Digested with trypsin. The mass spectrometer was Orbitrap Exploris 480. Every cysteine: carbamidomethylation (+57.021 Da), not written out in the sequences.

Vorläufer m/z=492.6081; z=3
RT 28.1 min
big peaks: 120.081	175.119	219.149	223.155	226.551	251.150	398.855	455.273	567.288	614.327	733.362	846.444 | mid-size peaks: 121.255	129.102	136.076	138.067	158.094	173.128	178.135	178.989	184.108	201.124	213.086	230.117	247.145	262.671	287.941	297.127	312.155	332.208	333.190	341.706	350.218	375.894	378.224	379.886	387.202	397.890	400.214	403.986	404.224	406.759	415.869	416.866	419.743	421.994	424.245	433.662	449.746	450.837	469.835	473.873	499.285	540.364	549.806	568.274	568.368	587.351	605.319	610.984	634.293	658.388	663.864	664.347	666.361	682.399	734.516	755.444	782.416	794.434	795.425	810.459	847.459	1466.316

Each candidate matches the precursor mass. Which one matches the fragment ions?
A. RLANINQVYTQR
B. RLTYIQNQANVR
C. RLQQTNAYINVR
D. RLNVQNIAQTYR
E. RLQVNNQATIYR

A

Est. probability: 99%
Marked peaks: immonium Y = 136.076, y_1-NH3 = 158.094, y_1 = 175.119, b_6-NH3 2+ = 333.190, b_6 2+ = 341.706, y_3-NH3 = 387.202, y_3 = 404.224, b_4 = 455.273, y_4 = 567.288, y_5 = 666.361, b_6 = 682.399, b_7 = 810.459
Further peaks fit a co-eluting peptide: HLVWDTGR/2 at m/z 492.26, with b_2 = 251.150, b_3 = 350.218, y_5 = 634.293, y_6 = 733.362, y_7 = 846.444